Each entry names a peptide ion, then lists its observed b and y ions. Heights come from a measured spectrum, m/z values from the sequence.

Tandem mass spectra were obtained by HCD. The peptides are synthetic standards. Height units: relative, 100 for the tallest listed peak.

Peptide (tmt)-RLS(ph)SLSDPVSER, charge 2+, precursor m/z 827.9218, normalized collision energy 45
175.119 56 y(1)
304.162 5 y(2)
386.271 22 b(1)
391.194 6 y(3)
395.190 3 y(7)++
490.262 2 y(4)
499.355 3 b(2)
587.315 100 y(5)

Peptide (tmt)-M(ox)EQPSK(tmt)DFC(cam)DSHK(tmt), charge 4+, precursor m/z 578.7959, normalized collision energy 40
257.171 53 y(2)++
300.687 32 y(3)++
358.200 4 y(4)++
376.276 100 y(1)
377.206 7 b(1)
438.216 7 y(5)++
506.248 10 b(2)
511.750 9 y(6)++
513.335 35 y(2)
560.292 10 y(10)+++
588.328 3 b(6)++
600.367 26 y(3)
634.307 11 b(3)
645.842 10 b(7)++
715.394 17 y(4)
719.376 2 b(8)++
747.892 3 y(8)++
791.408 5 y(9)++
818.392 2 b(5)
839.935 14 y(10)++
856.905 5 b(10)++
875.424 10 y(5)
900.421 1 b(11)++
968.950 2 b(12)++
1022.493 4 y(6)
1137.520 4 y(7)

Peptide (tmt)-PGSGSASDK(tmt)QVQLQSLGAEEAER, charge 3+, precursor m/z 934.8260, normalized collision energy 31
175.119 40 y(1)
375.199 20 y(3)
687.375 40 b(10)++
736.909 40 b(11)++
761.342 20 y(7)
800.938 60 b(12)++
857.480 40 b(13)++
888.426 80 b(8)
921.510 40 b(14)++
958.026 100 y(15)++
961.458 40 y(9)
1089.517 20 y(10)
1150.118 20 b(19)++
1202.601 20 y(11)
1314.679 40 b(22)++
1330.660 20 y(12)

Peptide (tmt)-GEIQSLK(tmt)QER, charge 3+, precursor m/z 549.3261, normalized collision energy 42
175.119 100 y(1)
287.192 13 b(1)
304.162 8 y(2)
395.243 3 y(4)++
416.234 64 b(2)
432.220 8 y(3)
451.785 3 y(5)++
495.301 6 y(6)++
529.318 34 b(3)
559.330 5 y(7)++
607.879 18 b(7)++
615.872 12 y(8)++
657.377 16 b(4)
671.908 7 b(8)++
680.393 4 y(9)++
736.430 17 b(9)++
744.409 33 b(5)
789.478 2 y(4)
857.493 5 b(6)
902.562 2 y(5)
989.594 5 y(6)
1117.653 4 y(7)

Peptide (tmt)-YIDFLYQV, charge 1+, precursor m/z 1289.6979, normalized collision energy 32
393.234 34 b(1)
506.318 19 b(2)
621.345 100 b(3)
768.413 70 b(4)
881.497 58 b(5)
1044.560 24 b(6)
1172.619 11 b(7)

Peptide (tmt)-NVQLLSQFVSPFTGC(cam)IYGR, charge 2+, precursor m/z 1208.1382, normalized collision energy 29
175.119 11 y(1)
232.140 12 y(2)
344.213 47 b(1)
395.204 14 y(3)
443.282 59 b(2)
508.288 7 y(4)
571.340 88 b(3)
668.318 4 y(5)
684.424 90 b(4)
725.340 18 y(6)
797.508 100 b(5)
826.388 14 y(7)
884.540 41 b(6)
1012.599 43 b(7)
1036.535 2 y(18)++
1070.509 73 y(9)
1157.541 92 y(10)
1159.667 42 b(8)
1256.609 35 y(11)
1258.736 73 b(9)
1345.768 50 b(10)
1403.678 38 y(12)
1531.736 22 y(13)
1589.889 5 b(12)
1618.768 66 y(14)
1690.937 3 b(13)
1731.852 37 y(15)
1844.936 18 y(16)
1972.995 17 y(17)

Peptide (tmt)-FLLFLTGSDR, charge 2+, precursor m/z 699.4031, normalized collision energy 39
175.119 100 y(1)
290.146 6 y(2)
377.239 75 b(1)
434.199 10 y(4)
490.323 68 b(2)
535.247 12 y(5)
603.407 76 b(3)
648.331 15 y(6)
750.475 65 b(4)
795.400 30 y(7)
863.559 23 b(5)
908.484 31 y(8)
964.607 7 b(6)
1021.568 36 y(9)
1108.660 2 b(8)
1223.687 18 b(9)

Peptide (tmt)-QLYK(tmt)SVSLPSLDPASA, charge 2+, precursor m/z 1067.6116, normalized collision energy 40
177.087 30 y(2)
248.124 20 y(3)
345.177 87 y(4)
460.204 10 y(5)
634.376 57 b(3)
689.429 100 b(8)++
737.955 10 b(9)++
781.471 40 b(10)++
895.527 37 b(12)++
991.634 73 b(4)
1078.666 63 b(5)
1177.734 43 b(6)
1264.767 60 b(7)
1377.851 17 b(8)

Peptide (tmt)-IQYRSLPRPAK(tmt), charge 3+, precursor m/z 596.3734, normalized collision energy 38
272.686 6 y(3)++
343.254 23 b(1)
376.276 35 y(1)
395.742 6 b(4)++
399.263 13 y(5)++
439.258 6 b(5)++
447.313 12 y(2)
455.805 5 y(6)++
471.313 17 b(2)
495.800 4 b(6)++
499.321 7 y(7)++
544.366 100 y(3)
622.377 34 b(8)++
634.376 5 b(3)
658.904 5 y(9)++
670.904 3 b(9)++
706.422 5 b(10)++
722.933 7 y(10)++
790.477 6 b(4)
990.593 4 b(6)

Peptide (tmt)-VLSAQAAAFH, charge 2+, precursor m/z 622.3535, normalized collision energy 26
156.077 100 y(1)
303.145 51 y(2)
329.239 7 b(1)
374.182 15 y(3)
442.323 6 b(2)
445.219 6 y(4)
516.257 4 y(5)
529.355 3 b(3)
600.392 6 b(4)
728.450 12 b(5)
799.488 16 b(6)
802.384 2 y(8)
870.525 28 b(7)
915.468 6 y(9)
941.562 63 b(8)
1088.630 55 b(9)

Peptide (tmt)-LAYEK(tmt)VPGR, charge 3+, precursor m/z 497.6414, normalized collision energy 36
175.119 53 y(1)
232.140 3 y(2)
329.193 37 y(3)
343.254 27 b(1)
393.263 34 y(5)++
414.291 24 b(2)
428.262 9 y(4)
457.785 6 y(6)++
532.331 100 b(5)++
539.316 17 y(7)++
574.835 58 y(8)++
577.355 15 b(3)
581.865 91 b(6)++
630.392 5 b(7)++
658.903 51 b(8)++
706.397 19 b(4)
785.519 4 y(5)
914.562 4 y(6)
1077.625 4 y(7)
1148.662 5 y(8)

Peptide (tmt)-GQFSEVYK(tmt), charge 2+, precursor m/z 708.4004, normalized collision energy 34
287.192 28 b(1)
376.276 59 y(1)
415.250 58 b(2)
539.339 82 y(2)
562.319 45 b(3)
638.407 54 y(3)
649.351 24 b(4)
767.450 24 y(4)
778.393 100 b(5)
854.482 67 y(5)
877.462 82 b(6)
1001.551 56 y(6)
1040.525 43 b(7)
1129.609 18 y(7)